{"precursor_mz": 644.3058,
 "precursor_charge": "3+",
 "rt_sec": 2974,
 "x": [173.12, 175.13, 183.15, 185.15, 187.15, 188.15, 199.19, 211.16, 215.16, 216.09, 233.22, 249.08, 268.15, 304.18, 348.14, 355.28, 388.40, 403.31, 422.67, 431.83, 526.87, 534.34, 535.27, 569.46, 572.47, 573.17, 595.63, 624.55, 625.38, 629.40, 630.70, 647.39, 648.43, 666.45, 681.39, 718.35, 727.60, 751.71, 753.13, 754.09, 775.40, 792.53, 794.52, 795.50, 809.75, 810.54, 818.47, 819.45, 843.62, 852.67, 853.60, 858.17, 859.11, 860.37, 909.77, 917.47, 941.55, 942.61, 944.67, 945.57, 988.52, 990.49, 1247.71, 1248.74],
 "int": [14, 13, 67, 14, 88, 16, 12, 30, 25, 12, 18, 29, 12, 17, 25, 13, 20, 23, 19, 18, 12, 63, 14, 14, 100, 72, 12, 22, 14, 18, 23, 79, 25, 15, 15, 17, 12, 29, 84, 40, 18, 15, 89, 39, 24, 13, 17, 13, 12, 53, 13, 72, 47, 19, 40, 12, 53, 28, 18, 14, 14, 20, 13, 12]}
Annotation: 794.52 [y6]; 647.39 [y5]; 534.34 [y4]; 941.55 [y7]; 795.50 [y6 isotope]; 249.08 [b2]; 942.61 [y7 isotope]; 348.14 [b3]; 648.43 [y5 isotope]; 403.31 [y3]; 990.49 [b10]; 388.40 [b8^2]; 629.40 [y5-H2O or b6-H2O]; 431.83 [b9^2]; 775.40 [b8]; 718.35 [b7]; 304.18 [y2]; 792.53 [y14^2]; 569.46 [b11^2]; 175.13 [y1]
Suggested sequence: TM[Oxidation]VPDSAGSQFFIMVER (prob. 0.99)
Formula: C84H131N21O27S2; Calculated mass: 1929.8965 Da; Mass error: -0.5 ppm; Share of listed intensity explained: 34%; From protein: Peptidyl-prolyl cis-trans isomerase (Ccel_1402, B8I1F8); Residues: 98-114; Residues whose order the peaks leave open: T1-M2, P4-A7

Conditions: Recorded for this sample: organism: Ruminiclostridium cellulolyticum + Desulfovibrio vulgaris + Methanospirillum hungatei + Methanosaeta concilii; strain: H10 + Hildenborough + JF-1 + GP6; material: cells (quad-culture cell pellet); medium: modified VM medium with 10 g/L cellulose. The digesting enzyme was trypsin. MS instrument: LTQ Orbitrap Elite | fragmentation: HCD. Expect fragment mass errors of up to 0.5 m/z.